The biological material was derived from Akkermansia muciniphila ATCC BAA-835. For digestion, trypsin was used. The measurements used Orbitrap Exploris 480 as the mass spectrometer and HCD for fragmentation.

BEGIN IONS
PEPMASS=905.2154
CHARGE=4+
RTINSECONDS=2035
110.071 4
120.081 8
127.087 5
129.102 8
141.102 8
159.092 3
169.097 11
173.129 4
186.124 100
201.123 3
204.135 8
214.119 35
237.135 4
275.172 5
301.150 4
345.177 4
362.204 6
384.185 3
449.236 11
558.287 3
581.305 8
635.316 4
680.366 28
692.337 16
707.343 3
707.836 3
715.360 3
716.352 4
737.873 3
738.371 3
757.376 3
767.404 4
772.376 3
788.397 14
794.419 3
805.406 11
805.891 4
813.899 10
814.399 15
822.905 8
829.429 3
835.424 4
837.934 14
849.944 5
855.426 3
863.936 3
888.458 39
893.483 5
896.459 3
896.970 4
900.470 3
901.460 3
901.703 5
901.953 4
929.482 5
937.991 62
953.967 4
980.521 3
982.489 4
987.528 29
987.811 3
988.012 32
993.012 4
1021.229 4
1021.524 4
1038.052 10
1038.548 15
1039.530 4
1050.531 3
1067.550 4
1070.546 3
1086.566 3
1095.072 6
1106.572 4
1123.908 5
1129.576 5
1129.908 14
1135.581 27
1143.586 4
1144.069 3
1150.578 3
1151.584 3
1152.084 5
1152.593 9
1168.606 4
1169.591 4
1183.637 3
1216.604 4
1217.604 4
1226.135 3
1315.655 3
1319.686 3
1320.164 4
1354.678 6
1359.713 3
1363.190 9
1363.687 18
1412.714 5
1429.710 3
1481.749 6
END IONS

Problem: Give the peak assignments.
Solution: imm. H = 110.071, imm. F = 120.081, y1-H2O = 129.102, imm. W = 159.092, internal TV-CO = 173.129, a2 = 186.124, internal TV = 201.123, y2 = 204.135, b2 = 214.119, internal VH = 237.135, y3 = 275.172, b3 = 301.150, y4-NH3 = 345.177, y4 = 362.204, b4-H2O = 384.185, y5 = 449.236, b6 = 558.287, y6 = 635.316, y13++ = 680.366, y7 = 692.337, b14++ = 715.360, y14++ = 737.873, y14++ 13C = 738.371, b15++ = 772.376, y15++ = 788.397, b8 = 794.419, b16-H2O++ = 813.899, b16-NH3++ = 814.399, b16++ = 822.905, y16-NH3++ = 829.429, y16++ = 837.934, b17-NH3++ = 863.936, y17++ = 888.458, b9 = 893.483, y18-NH3++ = 929.482, y18++ = 937.991, b10 = 980.521, y19++ = 987.528, y20++ = 1038.052, y20++ 13C = 1038.548, b11-NH3 = 1050.531, b11 = 1067.550, y21-NH3++ = 1086.566, y21++ = 1095.072, y32+++ = 1106.572, y33+++ = 1135.581, y22-NH3++ = 1143.586, b12-H2O = 1150.578, b12-NH3 = 1151.584, y22++ = 1152.084, y22++ 13C = 1152.593, b12 = 1168.606, b13 = 1315.655, y26-NH3++ = 1354.678, y13 = 1359.713, y26++ = 1363.190, y26++ 13C = 1363.687, y27++ = 1412.714, b14 = 1429.710

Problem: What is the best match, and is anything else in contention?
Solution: NVSTGVVHVSSTFNNTVVTVTDQRGNVIGWSSAGK, almost certain

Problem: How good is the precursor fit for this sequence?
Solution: +2.5 ppm, based on a calculated m/z of 905.2131.

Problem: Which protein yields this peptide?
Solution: Small ribosomal subunit protein uS11 (rpsK, B2UNG4), residues 69 to 103.